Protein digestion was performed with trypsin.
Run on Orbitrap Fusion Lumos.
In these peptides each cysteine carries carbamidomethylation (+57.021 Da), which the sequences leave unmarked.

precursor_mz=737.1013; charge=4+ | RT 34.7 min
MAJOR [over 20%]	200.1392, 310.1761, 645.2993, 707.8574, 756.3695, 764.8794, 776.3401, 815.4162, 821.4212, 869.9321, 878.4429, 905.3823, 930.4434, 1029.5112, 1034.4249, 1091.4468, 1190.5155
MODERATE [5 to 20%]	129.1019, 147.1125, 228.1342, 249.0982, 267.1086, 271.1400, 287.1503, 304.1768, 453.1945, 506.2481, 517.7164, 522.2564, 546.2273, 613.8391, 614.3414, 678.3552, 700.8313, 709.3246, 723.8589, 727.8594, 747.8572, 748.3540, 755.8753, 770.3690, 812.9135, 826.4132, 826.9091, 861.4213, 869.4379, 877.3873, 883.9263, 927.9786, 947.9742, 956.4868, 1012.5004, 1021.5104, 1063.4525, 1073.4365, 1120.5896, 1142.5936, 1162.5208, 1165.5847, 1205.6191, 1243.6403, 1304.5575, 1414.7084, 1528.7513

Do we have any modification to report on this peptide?
The answer is no.

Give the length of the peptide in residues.
25 residues long.

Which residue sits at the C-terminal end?
K, that is, lysine.

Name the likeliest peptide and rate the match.
FRPEDMEEGVNINGNTIVDHRPDYK (0.99)

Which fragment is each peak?
y1+ at 147.1125, y2+ at 310.1761, y4+ at 522.2564, y5+ at 678.3552, y6+ at 815.4162, y7+ at 930.4434, y8+ at 1029.5112, y9+ at 1142.5936, y10+ at 1243.6403, y12+ at 1414.7084, y12++ at 707.8574, y13+ at 1528.7513, y13++ at 764.8794, y14++ at 821.4212, y15++ at 878.4429, y16++ at 927.9786, y17++ at 956.4868, b2+ at 304.1768, b5+ at 645.2993, b6+ at 776.3401, b7+ at 905.3823, b7++ at 453.1945, b8+ at 1034.4249, b8++ at 517.7164, b9+ at 1091.4468, b9++ at 546.2273, b10+ at 1190.5155, b11+ at 1304.5575, b12++ at 709.3246, y1-H2O+ at 129.1019, y13-H2O++ at 755.8753, y13-NH3++ at 756.3695, y14-NH3++ at 812.9135, y15-H2O++ at 869.4379, y15-NH3++ at 869.9321, y17-NH3++ at 947.9742, b2-NH3+ at 287.1503, b9-H2O+ at 1073.4365, a7+ at 877.3873, a9+ at 1063.4525, a10+ at 1162.5208, int NI-CO at 200.1392, int NI at 228.1342, int GVN at 271.1400, int DHRP at 506.2481

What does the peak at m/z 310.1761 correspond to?
m/z 310.1761: y2+, the last 2 residues (YK), charge 1+.